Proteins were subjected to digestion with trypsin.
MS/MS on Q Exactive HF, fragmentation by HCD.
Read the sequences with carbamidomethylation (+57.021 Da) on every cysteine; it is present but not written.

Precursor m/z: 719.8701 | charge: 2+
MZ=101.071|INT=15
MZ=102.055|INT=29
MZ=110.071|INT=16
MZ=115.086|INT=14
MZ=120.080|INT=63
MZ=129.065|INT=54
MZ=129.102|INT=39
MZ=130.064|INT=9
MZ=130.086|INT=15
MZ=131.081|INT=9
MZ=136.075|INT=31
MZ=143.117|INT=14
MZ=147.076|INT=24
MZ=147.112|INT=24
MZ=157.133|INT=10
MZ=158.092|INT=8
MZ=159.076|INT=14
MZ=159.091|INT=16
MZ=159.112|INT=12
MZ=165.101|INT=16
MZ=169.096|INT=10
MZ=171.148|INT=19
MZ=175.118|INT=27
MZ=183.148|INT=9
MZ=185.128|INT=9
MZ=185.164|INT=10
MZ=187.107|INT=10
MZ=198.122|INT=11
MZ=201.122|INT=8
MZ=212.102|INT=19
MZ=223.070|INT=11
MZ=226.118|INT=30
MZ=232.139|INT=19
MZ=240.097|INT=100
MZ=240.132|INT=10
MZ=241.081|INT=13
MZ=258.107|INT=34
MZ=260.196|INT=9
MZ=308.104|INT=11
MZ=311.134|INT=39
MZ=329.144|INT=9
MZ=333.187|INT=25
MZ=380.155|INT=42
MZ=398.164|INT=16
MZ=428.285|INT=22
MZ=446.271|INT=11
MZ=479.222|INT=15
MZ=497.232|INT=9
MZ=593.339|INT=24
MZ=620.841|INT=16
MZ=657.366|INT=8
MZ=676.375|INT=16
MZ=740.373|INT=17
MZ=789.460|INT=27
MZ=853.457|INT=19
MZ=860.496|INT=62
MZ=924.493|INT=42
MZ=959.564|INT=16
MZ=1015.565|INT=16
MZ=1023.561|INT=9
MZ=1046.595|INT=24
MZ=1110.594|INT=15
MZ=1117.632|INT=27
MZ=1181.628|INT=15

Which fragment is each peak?
175.118 (y1), 232.139 (y2), 333.187 (y3), 446.271 (y4), 593.339 (y5), 740.373 (y6), 853.457 (y7), 924.493 (y8), 1023.561 (y9), 1110.594 (y10), 1181.628 (y11), 258.107 (b2), 329.144 (b3), 158.092 (y1-17), 676.375 (y6-64), 789.460 (y7-64), 860.496 (y8-64), 959.564 (y9-64), 1046.595 (y10-64), 1117.632 (y11-64), 240.097 (b2-18), 241.081 (b2-17), 311.134 (b3-18), 398.164 (b4-18), 497.232 (b5-18), 102.055 (a1), 131.081 (AS-28 internal), 157.133 (AL-28 internal), 159.076 (AS internal), 159.112 (SV-28 internal), 169.096 (SV-18 internal), 185.128 (AL internal), 187.107 (SV internal), 101.071 (imm Q), 120.080 (imm F)

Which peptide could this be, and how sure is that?
EQASVALM(ox)FLTGR
How sure: near certain
Could also be: n/a

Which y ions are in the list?
y1, y2, y3, y4, y5, y6, y7, y8, y9, y10 and y11.

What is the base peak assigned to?
Peak at m/z 240.097, assigned b2-18: the first 2 residues (EQ), charge 1+ after loss of water.

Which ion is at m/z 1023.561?
You are looking at y9 at m/z 1023.561, which corresponds to the last 9 residues (VALMFLTGR), charge 1+.